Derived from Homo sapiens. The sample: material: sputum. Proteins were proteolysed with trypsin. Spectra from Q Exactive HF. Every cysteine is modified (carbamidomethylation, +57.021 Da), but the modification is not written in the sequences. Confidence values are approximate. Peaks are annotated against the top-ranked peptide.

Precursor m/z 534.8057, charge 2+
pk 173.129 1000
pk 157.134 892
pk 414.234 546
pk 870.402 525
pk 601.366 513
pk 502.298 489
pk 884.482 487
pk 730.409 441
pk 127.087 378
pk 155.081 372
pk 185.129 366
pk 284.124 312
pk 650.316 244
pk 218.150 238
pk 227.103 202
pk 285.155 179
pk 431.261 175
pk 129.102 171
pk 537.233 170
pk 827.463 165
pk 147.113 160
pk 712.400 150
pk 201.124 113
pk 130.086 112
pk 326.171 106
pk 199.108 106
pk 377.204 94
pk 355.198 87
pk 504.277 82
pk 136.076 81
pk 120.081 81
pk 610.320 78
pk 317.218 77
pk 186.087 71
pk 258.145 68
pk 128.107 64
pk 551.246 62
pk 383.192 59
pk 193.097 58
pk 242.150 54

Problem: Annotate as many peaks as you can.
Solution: {"127.087": "int. GP-CO", "129.102": "y1-H2O", "130.086": "y1-NH3", "147.113": "y1", "155.081": "int. GP", "157.134": "a2", "185.129": "b2", "186.087": "int. AN", "199.108": "int. PE-CO", "201.124": "y2-NH3", "218.150": "y2", "227.103": "int. PE", "242.150": "b3", "284.124": "int. GPE", "285.155": "int. VAN", "317.218": "y3", "326.171": "int. PEV", "383.192": "int. GPEV", "414.234": "y8 2+", "431.261": "y4", "502.298": "y5", "601.366": "y6", "610.320": "int. PEVANV", "712.400": "y7-H2O", "730.409": "y7", "827.463": "y8", "884.482": "y9"}

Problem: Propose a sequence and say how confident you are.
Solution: ALGPEVANVAK
Probability: 0.99

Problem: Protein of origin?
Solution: Polymeric immunoglobulin receptor (PIGR, P01833), residues 258 to 268.